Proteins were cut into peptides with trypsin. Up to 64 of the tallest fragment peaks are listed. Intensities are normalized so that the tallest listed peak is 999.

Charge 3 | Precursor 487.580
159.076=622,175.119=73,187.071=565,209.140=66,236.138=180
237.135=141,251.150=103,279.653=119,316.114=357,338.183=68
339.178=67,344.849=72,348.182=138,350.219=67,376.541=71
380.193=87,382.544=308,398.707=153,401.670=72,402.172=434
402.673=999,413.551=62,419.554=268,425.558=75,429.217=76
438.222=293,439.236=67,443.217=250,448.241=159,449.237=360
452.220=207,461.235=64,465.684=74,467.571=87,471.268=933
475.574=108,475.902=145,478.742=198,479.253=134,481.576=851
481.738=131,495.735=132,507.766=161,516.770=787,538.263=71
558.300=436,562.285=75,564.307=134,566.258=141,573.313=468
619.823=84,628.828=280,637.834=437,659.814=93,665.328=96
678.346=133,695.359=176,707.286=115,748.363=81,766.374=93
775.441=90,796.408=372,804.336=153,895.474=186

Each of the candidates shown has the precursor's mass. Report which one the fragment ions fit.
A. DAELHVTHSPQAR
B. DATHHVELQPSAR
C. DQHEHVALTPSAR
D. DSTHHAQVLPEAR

A fits best. Counting the matched b and y ions gives 21 for A, 6 for B, 1 for C and 1 for D.

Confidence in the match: confident, 99%
Matched peaks:
y4: 471.27
precursor-18^3: 481.58
y9^2: 516.77
a2: 159.08
b2: 187.07
y10^2: 573.31
y11^2: 637.83
y5: 558.30
y7: 796.41
y12^3: 449.24
b3: 316.11
y10^3: 382.54
y11-18^2: 628.83
b8-18^2: 443.22
b8^2: 452.22
y8: 895.47
y4^2: 236.14
y6: 695.36
y9-18^2: 507.77
y8^2: 448.24
y7^2: 398.71
internal HV: 237.14
b5: 566.26
y6^2: 348.18
y10-18^2: 564.31
b9^2: 495.74
y5^2: 279.65
internal LH: 251.15
b6: 665.33
b7: 766.37
internal ELH: 380.19
b7-18: 748.36
y11^3: 425.56
y1: 175.12
a5: 538.26
internal HVT: 338.18
y6-18^2: 339.18
internal LHV: 350.22
y8-18^2: 439.24
internal HV-28: 209.14